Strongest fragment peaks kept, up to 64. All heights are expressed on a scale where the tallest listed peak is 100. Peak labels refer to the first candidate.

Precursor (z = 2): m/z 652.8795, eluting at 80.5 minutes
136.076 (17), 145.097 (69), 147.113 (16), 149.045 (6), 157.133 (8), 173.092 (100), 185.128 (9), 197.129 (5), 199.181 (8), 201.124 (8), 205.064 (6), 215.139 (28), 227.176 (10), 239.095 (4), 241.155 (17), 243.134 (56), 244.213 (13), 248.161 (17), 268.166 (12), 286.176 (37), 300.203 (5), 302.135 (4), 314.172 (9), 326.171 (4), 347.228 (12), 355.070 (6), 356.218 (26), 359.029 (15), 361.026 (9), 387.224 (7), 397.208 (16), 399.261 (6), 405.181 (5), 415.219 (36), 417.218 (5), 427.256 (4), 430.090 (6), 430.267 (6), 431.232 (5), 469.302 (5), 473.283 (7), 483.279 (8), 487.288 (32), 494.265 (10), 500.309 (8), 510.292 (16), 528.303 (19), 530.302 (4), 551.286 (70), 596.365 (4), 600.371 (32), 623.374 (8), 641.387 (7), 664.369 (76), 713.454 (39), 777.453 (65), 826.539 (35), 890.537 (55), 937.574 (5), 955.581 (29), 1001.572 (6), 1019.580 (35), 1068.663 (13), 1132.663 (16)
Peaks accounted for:
mz,ion
145.097,a(2)
147.113,y(1)
157.133,internal AL-CO
173.092,b(2)
185.128,internal AL
199.181,internal LL-CO
201.124,internal VT
205.064,internal GM[Oxidation]
215.139,internal LE-CO
227.176,internal LL
243.134,internal LE
248.161,y(2)
268.166,b(3)-H2O
286.176,b(3)
314.172,internal ALE
347.228,y(3)
356.218,internal LEL
387.224,a(4)
397.208,b(4)-H2O
405.181,internal GM[Oxidation]VT
415.219,b(4)
417.218,internal IGM[Oxidation]V
427.256,internal ALEL
430.267,y(4)-CH4SO
431.232,internal LIGM[Oxidation]
469.302,internal LELL
487.288,y(5)-CH4SO
494.265,y(4)
500.309,a(5)
510.292,y(9)^2
528.303,b(5)
551.286,y(5)
600.371,y(6)-CH4SO
623.374,b(6)-H2O
641.387,b(6)
664.369,y(6)
713.454,y(7)-CH4SO
777.453,y(7)
826.539,y(8)-CH4SO
890.537,y(8)
955.581,y(9)-CH4SO
1001.572,y(9)-H2O
1019.580,y(9)
1068.663,y(10)-CH4SO
1132.663,y(10)
Likeliest peptide: TALELLIGM[Oxidation]VTK 99%
PTMs: oxidation on M9 | Monoisotopic mass: 1303.7421 Da | Mass error: +1.8 ppm | Share of listed intensity explained: 88% | Bond coverage: 10 of 11 | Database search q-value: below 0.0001 | Observed mass: 1303.744 Da | Order taken from the database: T1-A2

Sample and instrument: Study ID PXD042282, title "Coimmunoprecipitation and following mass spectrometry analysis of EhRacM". Species sampled: Entamoeba histolytica HM-1:IMSS. The sample: strain: HM-1:IMSS; material: trophozoites; genotype: HA-EhRacM overexpression; treatment: DSP crosslinking; medium: BIS medium; extract: anti-HA co-immunoprecipitation eluate. The protease used was trypsin. MS/MS acquired on Orbitrap Fusion Lumos.